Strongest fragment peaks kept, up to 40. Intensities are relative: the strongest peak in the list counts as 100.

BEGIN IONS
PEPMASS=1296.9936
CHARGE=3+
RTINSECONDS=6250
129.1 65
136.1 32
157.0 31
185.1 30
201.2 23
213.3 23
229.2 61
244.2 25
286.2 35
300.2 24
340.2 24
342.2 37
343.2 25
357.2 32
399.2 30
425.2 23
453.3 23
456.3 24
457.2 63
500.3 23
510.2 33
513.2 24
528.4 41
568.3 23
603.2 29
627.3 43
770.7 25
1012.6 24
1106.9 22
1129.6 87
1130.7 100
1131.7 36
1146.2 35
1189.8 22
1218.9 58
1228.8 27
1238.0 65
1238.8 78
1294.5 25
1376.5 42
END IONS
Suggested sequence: GVQPMLDAVIDYLPSPLDVESVQGHVPGKEDEVISR 60%
Interpreted peaks: 129.1 is a2; 136.1 is imm Y; 157.0 is b2; 244.2 is y2-H2O; 456.3 is y4-H2O or b9^2+; 513.2 is b5; 603.2 is y5; 1012.6 is b19^2+; 1129.6 is y10; 1228.8 is y11 or y23-H2O^2+; 1238.0 is y23^2+; 1294.5 is y24^2+

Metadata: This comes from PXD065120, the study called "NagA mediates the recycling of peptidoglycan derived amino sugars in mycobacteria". The sample is from Mycolicibacterium smegmatis. The sample: material: whole cells; medium: Middlebrook 7H9; time: mid-exponential phase (OD600 0.8); genotype: wild type. The proteins underwent trypsin digestion. Spectrometer: Orbitrap Fusion. Fragment m/z values are accurate only to about 0.5.